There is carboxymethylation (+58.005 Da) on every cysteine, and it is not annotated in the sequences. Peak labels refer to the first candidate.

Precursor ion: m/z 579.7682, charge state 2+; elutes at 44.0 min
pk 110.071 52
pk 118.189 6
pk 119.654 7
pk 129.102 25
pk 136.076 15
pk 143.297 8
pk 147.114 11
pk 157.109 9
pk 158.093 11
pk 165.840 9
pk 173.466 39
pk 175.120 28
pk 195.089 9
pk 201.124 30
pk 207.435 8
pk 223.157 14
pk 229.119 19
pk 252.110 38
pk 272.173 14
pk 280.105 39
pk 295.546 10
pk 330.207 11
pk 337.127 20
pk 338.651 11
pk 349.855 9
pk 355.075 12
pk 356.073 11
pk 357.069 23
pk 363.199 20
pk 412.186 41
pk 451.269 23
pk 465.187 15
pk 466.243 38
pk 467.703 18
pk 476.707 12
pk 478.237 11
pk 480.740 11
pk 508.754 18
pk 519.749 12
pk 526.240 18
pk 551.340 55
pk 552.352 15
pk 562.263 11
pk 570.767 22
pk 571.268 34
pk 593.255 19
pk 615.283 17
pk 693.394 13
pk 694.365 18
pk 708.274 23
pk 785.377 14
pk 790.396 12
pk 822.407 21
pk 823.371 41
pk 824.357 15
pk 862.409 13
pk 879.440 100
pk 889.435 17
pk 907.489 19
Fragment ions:
mz,ion
110.071,imm. H
136.076,imm. Y
157.109,y1-H2O
158.093,y1-NH3
175.120,y1
252.110,a3
280.105,b3
337.127,b4
451.269,y3
465.187,b5
508.754,y8 2+
570.767,parent-H2O 2+
593.255,b6
694.365,y5
708.274,b7
822.407,y6
862.409,y7-NH3
879.440,y7
Likeliest peptide: (+27.99)-GGHGQQDLYR, probability 0.85
Modifications: formylation on the N-terminus
Formula: C48H71N17O17
Mass error: +0.4 ppm
Matched intensity: 40%
Bonds covered: 7 of 9
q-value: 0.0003
Protein: TBC1 domain family member 10B (TBC1D10B, Q4KMP7)
Position in protein: 421-430
Organism: Homo sapiens

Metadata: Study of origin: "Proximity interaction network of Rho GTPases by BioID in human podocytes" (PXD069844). This one is from Homo sapiens. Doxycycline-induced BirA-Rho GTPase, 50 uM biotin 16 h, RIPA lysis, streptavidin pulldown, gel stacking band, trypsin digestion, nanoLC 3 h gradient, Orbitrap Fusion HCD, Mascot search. Recorded for this sample: material: immortalized podocytes, streptavidin pulldown; treatment: BioID bait Rac1; genotype: wild type. The digestion used trypsin. Spectra were acquired on Orbitrap Fusion.